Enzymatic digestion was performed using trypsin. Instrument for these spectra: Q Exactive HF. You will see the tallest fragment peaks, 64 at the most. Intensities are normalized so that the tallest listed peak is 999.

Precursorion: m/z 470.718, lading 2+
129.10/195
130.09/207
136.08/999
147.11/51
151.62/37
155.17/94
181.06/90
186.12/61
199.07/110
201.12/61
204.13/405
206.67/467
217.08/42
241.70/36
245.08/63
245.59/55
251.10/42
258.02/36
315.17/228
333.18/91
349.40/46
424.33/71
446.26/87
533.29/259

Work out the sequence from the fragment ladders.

The precursor, m/z 470.718 with charge state 2+, has neutral mass 939.421 Da.

y series | from C-terminus | start H2O + H+ (19.018):
y1 147.11: +128.09 = K
y2 204.13: +57.02 = G
y3 333.18: +129.05 = E
y4 446.26: +113.08 = L/I
y5 533.29: +87.03 = S
How far from the last y ion to MH+? 407.14 = a gap that this step does not resolve

Putting the steps together: [407.14 Da]SLEGK. This is not a full sequence. L stands for leucine or isoleucine, which have the same mass.

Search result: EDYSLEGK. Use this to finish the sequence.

407.14 = EDY (calculated 407.133)
Peptide mass: 939.419 Da (calculated).

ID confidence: 99%
Identified fragments: Imm-Y (136.08), y(2) (204.13), y(5) (533.29), y(3)-H2O (315.17), y(1)-NH3 (130.09), y(1)-H2O (129.10), y(3) (333.18), y(4) (446.26), b(2) (245.08), y(2)-H2O (186.12), int(SL) (201.12), y(1) (147.11), int(YS) (251.10)